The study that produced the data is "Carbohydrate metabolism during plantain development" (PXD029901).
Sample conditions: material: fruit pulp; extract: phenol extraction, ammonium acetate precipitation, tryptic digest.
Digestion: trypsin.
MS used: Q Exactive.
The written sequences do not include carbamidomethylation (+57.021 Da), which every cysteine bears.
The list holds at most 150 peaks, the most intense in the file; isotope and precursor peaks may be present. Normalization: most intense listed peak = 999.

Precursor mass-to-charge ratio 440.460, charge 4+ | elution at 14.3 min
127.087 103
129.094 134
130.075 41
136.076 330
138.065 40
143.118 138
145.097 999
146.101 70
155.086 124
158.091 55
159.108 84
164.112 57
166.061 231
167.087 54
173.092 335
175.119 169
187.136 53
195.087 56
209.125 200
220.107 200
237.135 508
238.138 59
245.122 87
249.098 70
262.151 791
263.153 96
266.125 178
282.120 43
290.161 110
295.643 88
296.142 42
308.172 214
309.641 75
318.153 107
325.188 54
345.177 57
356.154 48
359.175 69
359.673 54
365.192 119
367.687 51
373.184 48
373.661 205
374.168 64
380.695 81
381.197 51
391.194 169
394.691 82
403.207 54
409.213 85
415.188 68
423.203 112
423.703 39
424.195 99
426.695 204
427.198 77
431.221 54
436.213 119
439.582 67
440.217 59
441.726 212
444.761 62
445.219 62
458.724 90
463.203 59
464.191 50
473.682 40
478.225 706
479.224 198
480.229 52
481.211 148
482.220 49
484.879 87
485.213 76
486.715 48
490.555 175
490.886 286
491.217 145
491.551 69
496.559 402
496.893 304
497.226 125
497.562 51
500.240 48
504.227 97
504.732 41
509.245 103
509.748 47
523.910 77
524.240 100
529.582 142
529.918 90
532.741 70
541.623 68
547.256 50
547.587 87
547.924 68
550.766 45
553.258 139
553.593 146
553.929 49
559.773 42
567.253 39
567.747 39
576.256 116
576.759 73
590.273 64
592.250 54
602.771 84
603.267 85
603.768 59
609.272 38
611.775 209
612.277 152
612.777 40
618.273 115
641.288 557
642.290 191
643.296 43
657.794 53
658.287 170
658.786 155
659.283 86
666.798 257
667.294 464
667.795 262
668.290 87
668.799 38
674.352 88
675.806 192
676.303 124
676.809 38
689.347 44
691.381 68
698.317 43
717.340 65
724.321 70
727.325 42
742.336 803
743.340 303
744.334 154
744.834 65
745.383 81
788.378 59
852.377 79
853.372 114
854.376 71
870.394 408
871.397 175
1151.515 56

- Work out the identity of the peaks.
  [(175.119, "y1"), (262.151, "y2"), (391.194, "y3"), (478.225, "y4"), (641.288, "y5"), (742.336, "y6"), (870.394, "y7"), (504.227, "y8²⁺"), (532.741, "y9²⁺"), (1151.515, "y10"), (576.256, "y10²⁺"), (611.775, "y11²⁺"), (675.806, "y12²⁺"), (496.559, "y13³⁺"), (529.582, "y14³⁺"), (553.258, "y15³⁺"), (173.092, "b2"), (445.219, "b9²⁺"), (509.245, "b10²⁺"), (559.773, "b11²⁺"), (158.091, "y1-NH3"), (245.122, "y2-NH3"), (373.184, "y3-H2O"), (374.168, "y3-NH3"), (724.321, "y6-H2O"), (852.377, "y7-H2O"), (853.372, "y7-NH3"), (426.695, "y7-H2O²⁺"), (567.253, "y10-H2O²⁺"), (567.747, "y10-NH3²⁺"), (602.771, "y11-H2O²⁺"), (603.267, "y11-NH3²⁺"), (666.798, "y12-H2O²⁺"), (667.294, "y12-NH3²⁺"), (436.213, "b9-H2O²⁺"), (500.240, "b10-H2O²⁺"), (550.766, "b11-H2O²⁺"), (145.097, "a2"), (195.087, "internal GH"), (237.135, "internal VH"), (266.125, "internal HQ"), (282.120, "internal SGH"), (308.172, "internal AVH"), (365.192, "internal VHQ"), (424.195, "internal HQAS"), (136.076, "imm(Y)"), (146.101, "a2 13C"), (238.138, "internal VH 13C"), (263.153, "y2 13C"), (427.198, "y7-H2O²⁺ 13C"), (479.224, "y4 13C"), (480.229, "y4 13C2"), (496.893, "y13³⁺ 13C"), (497.226, "y13³⁺ 13C2"), (497.562, "y13³⁺ 13C3"), (504.732, "y8²⁺ 13C"), (509.748, "b10²⁺ 13C"), (529.918, "y14³⁺ 13C"), (553.593, "y15³⁺ 13C"), (553.929, "y15³⁺ 13C2"), (576.759, "y10²⁺ 13C"), (603.768, "y11-NH3²⁺ 13C"), (612.277, "y11²⁺ 13C"), (612.777, "y11²⁺ 13C2"), (642.290, "y5 13C"), (643.296, "y5 13C2"), (667.795, "y12-NH3²⁺ 13C"), (676.303, "y12²⁺ 13C"), (676.809, "y12²⁺ 13C2"), (743.340, "y6 13C"), (854.376, "y7-NH3 13C"), (871.397, "y7 13C")]

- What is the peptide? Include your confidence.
  - TAVHQASGHQTYSESR (0.99)

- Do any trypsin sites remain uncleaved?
  No site was missed.

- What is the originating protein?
  DJ-1/PfpI family (MUK42_25326, A0A9E7JAV3, Musa troglodytarum), residues 47 to 62.

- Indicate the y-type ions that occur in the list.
  y1, y2, y3, y4, y5, y6, y7, y8, y9, y10, y11, y12, y13, y14 and y15.